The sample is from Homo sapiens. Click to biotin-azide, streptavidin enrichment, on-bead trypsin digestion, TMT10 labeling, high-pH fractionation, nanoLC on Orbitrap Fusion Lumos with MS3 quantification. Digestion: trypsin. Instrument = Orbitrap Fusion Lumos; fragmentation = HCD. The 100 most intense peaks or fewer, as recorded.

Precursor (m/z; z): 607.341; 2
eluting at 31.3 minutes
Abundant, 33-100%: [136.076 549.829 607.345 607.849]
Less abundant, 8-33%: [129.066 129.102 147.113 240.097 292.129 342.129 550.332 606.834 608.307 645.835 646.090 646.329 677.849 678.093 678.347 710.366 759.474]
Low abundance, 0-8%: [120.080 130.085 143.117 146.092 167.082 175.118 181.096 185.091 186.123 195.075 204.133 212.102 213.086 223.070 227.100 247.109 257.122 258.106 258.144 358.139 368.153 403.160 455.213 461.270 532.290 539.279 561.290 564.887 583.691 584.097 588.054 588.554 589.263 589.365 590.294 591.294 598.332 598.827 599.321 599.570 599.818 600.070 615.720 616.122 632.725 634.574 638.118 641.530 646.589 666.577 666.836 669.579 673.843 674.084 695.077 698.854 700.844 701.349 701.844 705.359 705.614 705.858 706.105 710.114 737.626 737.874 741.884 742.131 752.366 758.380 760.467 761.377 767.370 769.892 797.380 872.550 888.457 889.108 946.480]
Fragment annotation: y1-18 = 129.102, y1-17 = 130.085, y1 = 147.113, a2 = 185.091, b2-18 = 195.075, b2 = 213.086, y2-17 = 258.144, b3 = 342.129, b4 = 455.213, y4 = 461.270, y10^2+ = 549.829, y10^2+ iso1 = 550.332, y5 = 589.365, parent-18^2+ = 598.332, parent-17^2+ = 598.827, parent^2+ = 607.345, parent^2+ iso1 = 607.849, y7 = 759.474, y8 = 872.550
Suggested sequence: DPELGLKSVQK
ID confidence: 0.99
Elemental formula: C53H92N14O18; Theoretical neutral mass: 1212.6714 Da; Intensity explained: 40%; Protein: Elongation factor Tu, mitochondrial (TUFM, P49411); Species: Homo sapiens